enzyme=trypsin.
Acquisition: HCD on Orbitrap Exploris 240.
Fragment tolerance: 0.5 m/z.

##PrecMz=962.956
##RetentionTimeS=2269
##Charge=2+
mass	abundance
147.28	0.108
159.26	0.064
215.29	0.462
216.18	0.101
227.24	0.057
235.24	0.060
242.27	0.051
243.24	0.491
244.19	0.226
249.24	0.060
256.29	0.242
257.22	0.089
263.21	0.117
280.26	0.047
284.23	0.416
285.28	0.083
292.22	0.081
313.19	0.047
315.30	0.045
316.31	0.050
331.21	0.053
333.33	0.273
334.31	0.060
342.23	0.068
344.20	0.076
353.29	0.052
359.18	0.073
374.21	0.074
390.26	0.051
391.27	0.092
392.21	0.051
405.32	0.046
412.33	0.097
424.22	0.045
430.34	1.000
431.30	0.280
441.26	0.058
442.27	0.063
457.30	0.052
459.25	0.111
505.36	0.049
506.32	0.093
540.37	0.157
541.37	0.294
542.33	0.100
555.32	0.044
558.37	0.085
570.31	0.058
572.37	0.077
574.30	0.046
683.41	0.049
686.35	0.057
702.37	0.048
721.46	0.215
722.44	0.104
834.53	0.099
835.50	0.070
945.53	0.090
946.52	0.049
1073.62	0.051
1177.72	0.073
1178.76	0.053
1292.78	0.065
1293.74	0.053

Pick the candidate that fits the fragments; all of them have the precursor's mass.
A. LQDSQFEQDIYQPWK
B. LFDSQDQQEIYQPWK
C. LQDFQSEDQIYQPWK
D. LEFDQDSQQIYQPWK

Choice D, LEFDQDSQQIYQPWK. The b and y ion matches total 8 for A, 6 for B, 8 for C and 12 for D.

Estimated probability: 99%
Ions assigned: 430.34: y3; 243.24: b2; 215.29: a2; 541.37: y4-NH3; 431.30: y3 13C; 333.33: y2; 721.46: y5; 540.37: y4-H2O; 147.28: y1; 722.44: y5 13C; 542.33: y4-NH3 13C; 834.53: y6; 412.33: y3-H2O; 945.53: b8-H2O or y7-NH3; 558.37: y4; 1177.72: y9; 1292.78: y10; 159.26: Imm-W; 1293.74: y10 13C; 1178.76: y9 13C; 390.26: b3; 316.31: y2-NH3; 505.36: b4; 315.30: y2-H2O